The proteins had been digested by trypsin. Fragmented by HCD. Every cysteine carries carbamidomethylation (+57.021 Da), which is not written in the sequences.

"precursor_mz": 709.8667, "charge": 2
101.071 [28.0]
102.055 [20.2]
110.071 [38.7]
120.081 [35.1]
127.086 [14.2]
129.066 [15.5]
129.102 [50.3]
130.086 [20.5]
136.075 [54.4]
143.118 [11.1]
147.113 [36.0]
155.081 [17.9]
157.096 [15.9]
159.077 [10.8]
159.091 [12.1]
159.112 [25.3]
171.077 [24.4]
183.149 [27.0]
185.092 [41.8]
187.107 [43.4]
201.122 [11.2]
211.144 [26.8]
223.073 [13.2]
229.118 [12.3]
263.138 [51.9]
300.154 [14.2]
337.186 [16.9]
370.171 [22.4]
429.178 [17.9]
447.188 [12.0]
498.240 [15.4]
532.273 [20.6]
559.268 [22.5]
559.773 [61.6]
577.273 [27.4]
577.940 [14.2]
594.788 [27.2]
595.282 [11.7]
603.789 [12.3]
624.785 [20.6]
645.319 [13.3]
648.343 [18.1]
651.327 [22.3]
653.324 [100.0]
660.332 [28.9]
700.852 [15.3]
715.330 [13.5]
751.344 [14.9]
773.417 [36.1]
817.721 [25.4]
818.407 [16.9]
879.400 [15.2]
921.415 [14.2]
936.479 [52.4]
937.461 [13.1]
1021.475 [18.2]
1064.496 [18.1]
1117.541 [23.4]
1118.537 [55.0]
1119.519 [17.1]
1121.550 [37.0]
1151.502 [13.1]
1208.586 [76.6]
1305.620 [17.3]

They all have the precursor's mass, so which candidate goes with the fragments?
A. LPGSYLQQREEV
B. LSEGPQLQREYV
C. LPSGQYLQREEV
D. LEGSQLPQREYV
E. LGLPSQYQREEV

Option C. The counts of b and y ions that match are 7 for A, 4 for B, 10 for C, 4 for D and 5 for E.

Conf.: 99%
Annotated peaks: 653.32: y(11)(2+), 1208.59: y(10), 136.08: imm Y, 936.48: y(7), 1121.55: y(9), 773.42: y(6), 660.33: y(5), 101.07: imm Q, 183.15: a(2), 211.14: b(2), 370.17: internal PSGQ, 651.33: b(11)(2+), 532.27: y(4), 102.06: imm E, 1305.62: y(11), 337.19: b(4)-H2O, 700.85: parent-H2O(2+), 229.12: y(2)-H2O